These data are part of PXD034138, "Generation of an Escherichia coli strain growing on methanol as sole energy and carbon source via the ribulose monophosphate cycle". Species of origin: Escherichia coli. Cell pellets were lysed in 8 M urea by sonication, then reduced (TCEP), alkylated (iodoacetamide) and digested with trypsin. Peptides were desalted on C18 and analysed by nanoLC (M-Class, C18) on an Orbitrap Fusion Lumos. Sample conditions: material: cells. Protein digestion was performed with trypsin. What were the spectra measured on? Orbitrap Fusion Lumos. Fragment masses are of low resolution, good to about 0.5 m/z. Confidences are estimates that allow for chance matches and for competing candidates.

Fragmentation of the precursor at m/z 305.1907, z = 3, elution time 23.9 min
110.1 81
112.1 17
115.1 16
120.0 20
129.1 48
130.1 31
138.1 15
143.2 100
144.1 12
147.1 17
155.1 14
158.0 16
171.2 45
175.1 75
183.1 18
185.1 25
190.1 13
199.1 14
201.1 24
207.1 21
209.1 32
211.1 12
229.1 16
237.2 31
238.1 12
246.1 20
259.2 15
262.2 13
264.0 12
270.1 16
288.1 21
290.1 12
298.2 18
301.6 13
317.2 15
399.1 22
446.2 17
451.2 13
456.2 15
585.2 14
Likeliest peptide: IRQDIIR
Reliability: 90%
Alternatives: none found
Modified residues: none
Calculated mass: 912.5505 Da
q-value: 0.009
Protein match: Chromosome partition protein MukB (mukB, Q8XDG0)
Neutral mass: 912.550 Da
Order not shown by the fragments: I1-R2, Q3-I5
Fragment matches:
110.1 81 n/a
112.1 17 n/a
115.1 16 n/a
120.0 20 n/a
129.1 48 n/a
130.1 31 n/a
138.1 15 n/a
143.2 100 n/a
144.1 12 n/a
147.1 17 n/a
155.1 14 n/a
158.0 16 y1-NH3
171.2 45 n/a
175.1 75 y1
183.1 18 n/a
185.1 25 n/a
190.1 13 n/a
199.1 14 n/a
201.1 24 n/a
207.1 21 n/a
209.1 32 n/a
211.1 12 n/a
229.1 16 n/a
237.2 31 n/a
238.1 12 n/a
246.1 20 n/a
259.2 15 n/a
262.2 13 n/a
264.0 12 n/a
270.1 16 b2
288.1 21 y2
290.1 12 n/a
298.2 18 n/a
301.6 13 n/a
317.2 15 n/a
399.1 22 n/a
446.2 17 n/a
451.2 13 n/a
456.2 15 n/a
585.2 14 n/a